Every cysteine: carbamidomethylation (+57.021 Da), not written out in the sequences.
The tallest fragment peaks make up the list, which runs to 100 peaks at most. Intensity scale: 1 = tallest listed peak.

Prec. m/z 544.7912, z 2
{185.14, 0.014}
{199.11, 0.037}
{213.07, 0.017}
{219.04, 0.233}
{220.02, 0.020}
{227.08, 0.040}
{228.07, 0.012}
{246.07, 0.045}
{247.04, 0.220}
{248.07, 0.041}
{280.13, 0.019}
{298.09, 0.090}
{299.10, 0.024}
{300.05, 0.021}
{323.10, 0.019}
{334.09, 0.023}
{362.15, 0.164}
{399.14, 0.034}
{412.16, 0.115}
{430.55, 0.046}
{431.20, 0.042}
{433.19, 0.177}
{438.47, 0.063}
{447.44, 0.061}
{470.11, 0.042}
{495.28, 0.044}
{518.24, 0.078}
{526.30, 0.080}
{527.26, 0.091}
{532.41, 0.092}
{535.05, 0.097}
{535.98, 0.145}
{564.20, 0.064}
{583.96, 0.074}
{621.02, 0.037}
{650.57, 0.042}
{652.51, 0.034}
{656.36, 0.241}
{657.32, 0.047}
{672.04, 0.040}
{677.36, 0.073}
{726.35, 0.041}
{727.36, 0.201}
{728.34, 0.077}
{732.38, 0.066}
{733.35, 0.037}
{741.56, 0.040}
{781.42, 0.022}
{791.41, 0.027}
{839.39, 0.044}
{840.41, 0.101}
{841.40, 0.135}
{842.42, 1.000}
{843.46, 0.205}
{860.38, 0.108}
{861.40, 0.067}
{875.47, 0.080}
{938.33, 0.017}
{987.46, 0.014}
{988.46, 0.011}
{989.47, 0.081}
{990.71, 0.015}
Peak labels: 298.09 = y2 +FK[Label:2H(4)]; 412.16 = y3 +N; 656.36 = y5 +IM; 727.36 = y6 +A; 842.42 = y7 +D; 989.47 = y8 +F; 495.28 = y8 2+; 247.04 = b2 +VF; 362.15 = b3 +D; 433.19 = b4 +A; 677.36 = b6 +IM; 791.41 = b7 +N; 938.33 = b8 +F; 280.13 = y2-H2O; 526.30 = y4-NH3; 219.04 = a2; 334.09 = a3; 518.24 = a5; 535.98 = parent-H2O 2+; 657.32 = y5 isotope; 728.34 = y6 isotope; 843.46 = y7 isotope
Top candidate: VFDAIMNFK[Label:2H(4)]
Match confidence: high
PTMs: a SILAC label on K9
Monoisotopic mass: 1087.5674 Da
Share of listed intensity explained: 63%
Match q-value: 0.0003
Source protein: Elongation factor 2 (EEF2, P13639)
Residues: 300-308
Species: Homo sapiens

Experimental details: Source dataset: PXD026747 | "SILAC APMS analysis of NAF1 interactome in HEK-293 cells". Organism of origin: Homo sapiens. Digestion of the proteins employed trypsin. The instrument used was LTQ Orbitrap Elite. Low-resolution MS/MS; allow 0.5 m/z on fragment masses.